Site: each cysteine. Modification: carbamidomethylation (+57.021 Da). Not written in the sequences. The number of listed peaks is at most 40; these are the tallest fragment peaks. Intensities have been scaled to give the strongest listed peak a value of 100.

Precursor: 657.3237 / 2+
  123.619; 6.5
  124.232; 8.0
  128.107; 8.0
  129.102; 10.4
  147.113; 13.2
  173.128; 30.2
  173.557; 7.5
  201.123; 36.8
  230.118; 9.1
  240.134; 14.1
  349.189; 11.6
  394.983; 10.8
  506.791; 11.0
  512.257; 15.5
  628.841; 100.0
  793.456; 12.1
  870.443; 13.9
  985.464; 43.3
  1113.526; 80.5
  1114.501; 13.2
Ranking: {"VTGADSGTLYAMK": "very high, 99%"}
Mods: none; Elemental formula: C56H92N14O20S; Calculated mass: 1312.6333 Da; Precursor mass error: -0.3 ppm; Bond coverage: 6 of 12; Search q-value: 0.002; Source protein: Ribosomal protein S6 kinase (LOC113497899, A0A7E5VZH6); Residues: 149-161; Taxon: Trichoplusia ni; Neutral mass: 1312.633 Da; Order not shown by the fragments: V1-T2, G3-A4, S6-L9, A11-M12
Annotated peaks:
y1-H2O	129.102
y1	147.113
a2	173.128
b2	201.123
b3-H2O	240.134
y3	349.189
y4	512.257
y8	870.443
y9	985.464
y11	1113.526

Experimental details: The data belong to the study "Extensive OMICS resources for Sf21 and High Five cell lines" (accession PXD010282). Species listed for the study: Spodoptera frugiperda and Trichoplusia ni. Conditions of this sample: strain: High Five; material: cells; extract: tryptic peptides, high pH reversed-phase prefractionated; method: MaxQuant Andromeda peak list, HCD FTMS. Proteins were digested with trypsin. Peaks come from MaxQuant's processed lists, in which most multiply charged fragments are given as 1+.